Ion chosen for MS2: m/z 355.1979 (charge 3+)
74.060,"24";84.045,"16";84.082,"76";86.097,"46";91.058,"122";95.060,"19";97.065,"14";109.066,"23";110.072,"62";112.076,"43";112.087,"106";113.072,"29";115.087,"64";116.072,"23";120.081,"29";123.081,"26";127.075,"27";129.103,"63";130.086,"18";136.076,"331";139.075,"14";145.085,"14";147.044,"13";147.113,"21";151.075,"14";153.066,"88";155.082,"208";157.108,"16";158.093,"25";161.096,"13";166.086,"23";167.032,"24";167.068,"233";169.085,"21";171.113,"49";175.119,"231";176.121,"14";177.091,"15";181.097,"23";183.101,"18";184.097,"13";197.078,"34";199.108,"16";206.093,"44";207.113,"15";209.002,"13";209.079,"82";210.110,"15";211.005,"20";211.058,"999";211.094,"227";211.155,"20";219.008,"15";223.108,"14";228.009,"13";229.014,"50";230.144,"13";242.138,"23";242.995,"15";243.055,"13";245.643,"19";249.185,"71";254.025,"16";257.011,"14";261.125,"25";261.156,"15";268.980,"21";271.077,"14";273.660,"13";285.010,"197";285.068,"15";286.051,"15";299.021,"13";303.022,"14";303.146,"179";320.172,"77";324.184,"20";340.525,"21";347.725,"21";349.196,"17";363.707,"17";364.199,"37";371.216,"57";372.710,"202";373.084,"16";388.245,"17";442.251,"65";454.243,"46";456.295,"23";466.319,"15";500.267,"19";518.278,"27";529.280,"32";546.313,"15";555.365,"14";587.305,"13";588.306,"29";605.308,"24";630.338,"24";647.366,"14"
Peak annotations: y1+ +R = 175.12, y3+ +GR = 388.25, y4++ +A = 230.14, y5+ +S = 546.31, y5++ = 273.66, y6+ +T = 647.37, y6++ = 324.18, y7++ +P = 372.71, b2+ +YR = 320.17, b4+ +PT = 518.28, b5+ +S = 605.31, y1-H2O+ = 157.11, y1-NH3+ = 158.09, y3-NH3+ = 371.22, y4-NH3+ = 442.25, y5-NH3+ = 529.28, y6-NH3+ = 630.34, y7-H2O++ = 363.71, y7-NH3++ = 364.20, b2-NH3+ = 303.15, b4-H2O+ = 500.27, p-H2O+++ = 349.20, imm T = 74.06, imm R-NH3 = 112.09, imm Y = 136.08, y1+ iso1 = 176.12
Candidate sequences:
* YRPTSAGRR | near certain
Modified residues: none
Formula: C44H74N18O13
Monoisotopic mass: 1062.5683 Da
Intensity explained: 30%
Cleavages seen: 6 of 8
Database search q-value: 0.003
From protein: Large ribosomal subunit protein uL2 (rplB, A0A0K2GAK5)
Protein positions: 6-14
Termini: one end was not made by the enzyme
Order not shown by the fragments: Y1-R2, G7-R8

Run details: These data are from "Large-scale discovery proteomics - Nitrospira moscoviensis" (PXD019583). The sample originates from Nitrospira moscoviensis. Conditions of this sample: strain: M-1; genome: NZ_CP011801.1; material: cells; medium: NOB mineral salts medium with nitrite; setting: membrane bioreactor, steady state; extract: membrane protein fraction (DDM solubilised). The enzyme used for digestion was trypsin. Spectra were acquired on Q Exactive.